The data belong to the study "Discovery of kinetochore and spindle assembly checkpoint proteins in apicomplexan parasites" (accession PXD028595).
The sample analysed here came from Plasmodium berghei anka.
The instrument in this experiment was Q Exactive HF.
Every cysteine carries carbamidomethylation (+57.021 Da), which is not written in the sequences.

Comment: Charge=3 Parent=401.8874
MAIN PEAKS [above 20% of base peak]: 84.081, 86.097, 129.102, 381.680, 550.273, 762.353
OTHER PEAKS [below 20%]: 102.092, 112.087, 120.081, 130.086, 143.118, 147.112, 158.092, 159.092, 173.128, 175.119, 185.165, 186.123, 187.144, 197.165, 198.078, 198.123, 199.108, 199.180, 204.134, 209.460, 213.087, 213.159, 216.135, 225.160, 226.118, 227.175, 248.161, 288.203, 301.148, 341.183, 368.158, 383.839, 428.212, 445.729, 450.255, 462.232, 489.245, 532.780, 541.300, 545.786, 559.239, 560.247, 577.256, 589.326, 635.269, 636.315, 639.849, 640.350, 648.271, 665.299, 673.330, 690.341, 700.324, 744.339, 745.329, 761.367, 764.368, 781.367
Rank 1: ILSKPN(deam)FNNR
Confidence: fairly confident
Modifications: deamidation on N6
Precursor error: -0.3 ppm
Matched intensity: 58%
Cleavages seen: 7 of 9
Annotation: 84.081 is imm(K-NH3), 86.097 is imm(L/I), 112.087 is imm(R-NH3), 120.081 is imm(F), 158.092 is y1-NH3, 175.119 is y1, 198.123 is internal SK-H2O, 199.180 is a2, 213.087 is internal PN(deam), 216.135 is internal SK, 227.175 is b2, 341.183 is internal KPN(deam), 381.680 is y6^2+, 428.212 is internal SKPN(deam), 445.729 is y7^2+, 489.245 is y8^2+, 545.786 is y9^2+, 550.273 is y4, 648.271 is y5-NH3, 665.299 is y5, 745.329 is y6-NH3, 762.353 is y6